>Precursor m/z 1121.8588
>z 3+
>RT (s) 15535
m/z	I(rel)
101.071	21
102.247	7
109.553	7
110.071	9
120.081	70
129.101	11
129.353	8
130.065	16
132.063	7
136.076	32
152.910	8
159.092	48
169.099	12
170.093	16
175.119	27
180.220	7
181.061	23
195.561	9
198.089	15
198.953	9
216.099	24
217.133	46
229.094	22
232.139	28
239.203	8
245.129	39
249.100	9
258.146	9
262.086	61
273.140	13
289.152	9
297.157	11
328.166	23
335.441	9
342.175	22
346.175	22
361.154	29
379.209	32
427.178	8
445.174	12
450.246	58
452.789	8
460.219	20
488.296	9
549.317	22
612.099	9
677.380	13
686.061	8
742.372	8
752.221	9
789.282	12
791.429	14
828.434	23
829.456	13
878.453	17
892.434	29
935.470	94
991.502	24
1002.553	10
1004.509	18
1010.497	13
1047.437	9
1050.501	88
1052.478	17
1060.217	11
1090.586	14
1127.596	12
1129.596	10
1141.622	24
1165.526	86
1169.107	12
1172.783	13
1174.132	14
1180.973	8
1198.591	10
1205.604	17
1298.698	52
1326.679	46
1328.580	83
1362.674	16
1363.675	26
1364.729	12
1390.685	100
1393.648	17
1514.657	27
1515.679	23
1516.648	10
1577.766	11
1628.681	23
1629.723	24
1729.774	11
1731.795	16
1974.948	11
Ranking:
1. NM[Oxidation]VNFRNVVDGQPFTNWYDN[Deamidated]GSNQVAFGR (high)
Chemical formula: C147H211N43O47S
Monoisotopic mass: 3362.5163 Da
Precursor mass error: +11.4 ppm
Intensity explained: 54%
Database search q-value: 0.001
Measured neutral mass: 3362.555 Da
Order not fixed by the main ion series: N1-M2, N4-F14
Explained peaks: 101.071 Imm-Q; 120.081 Imm-F; 136.076 Imm-Y; 159.092 Imm-W; 175.119 y(1); 198.089 b(2)-CH4SO; 216.099 internal TN; 217.133 internal PF-CO; 232.139 y(2); 245.129 internal PF; 262.086 b(2); 297.157 b(3)-CH4SO; 328.166 internal PFT-H2O; 342.175 internal NQV; 346.175 internal PFT; 361.154 b(3); 379.209 y(3); 450.246 y(4); 460.219 internal PFTN; 549.317 y(5); 677.380 y(6); 791.429 y(7); 878.453 y(8); 935.470 y(9); 1050.501 y(10); 1165.526 y(11); 1198.591 b(11)-CH4SO; 1328.580 y(12); 1514.657 y(13); 1628.681 y(14); 1729.774 y(15)

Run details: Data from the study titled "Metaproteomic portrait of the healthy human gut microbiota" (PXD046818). Recorded for this sample: organism: human gut metagenome; material: feces; clinical group: healthy. Proteins were subjected to digestion with trypsin. Instrument: orbitrap; fragmentation: HCD.